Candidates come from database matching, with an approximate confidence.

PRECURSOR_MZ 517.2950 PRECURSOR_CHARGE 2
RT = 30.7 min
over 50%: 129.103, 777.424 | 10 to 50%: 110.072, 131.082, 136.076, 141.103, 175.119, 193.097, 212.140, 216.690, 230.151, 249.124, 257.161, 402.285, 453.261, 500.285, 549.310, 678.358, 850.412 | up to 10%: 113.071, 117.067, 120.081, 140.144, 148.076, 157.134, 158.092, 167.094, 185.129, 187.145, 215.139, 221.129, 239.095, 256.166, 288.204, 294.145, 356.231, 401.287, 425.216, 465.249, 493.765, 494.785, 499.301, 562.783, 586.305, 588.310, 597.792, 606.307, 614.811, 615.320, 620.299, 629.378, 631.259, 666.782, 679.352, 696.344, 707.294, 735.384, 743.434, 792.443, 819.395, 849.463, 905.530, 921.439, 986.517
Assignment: (+57.02)-AKVEFNIR (0.85)
Precursor error: +3.7 ppm; Source protein: SERPINE1 mRNA-binding protein 1 (SERBP1, Q8NC51); Protein positions: 302-309; Precursor neutral mass: 1032.575 Da; Residues whose order the peaks leave open: F5-N6
What each peak is: 175.119 (y1), 288.204 (y2), 549.310 (y4), 678.358 (y5), 777.424 (y6), 905.530 (y7), 453.261 (y7++), 257.161 (b2), 356.231 (b3), 158.092 (y1-NH3), 615.320 (b5-NH3), 120.081 (F immonium)

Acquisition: Sample species: Homo sapiens. Protease: trypsin. Fragmentation: HCD; instrument: Q Exactive.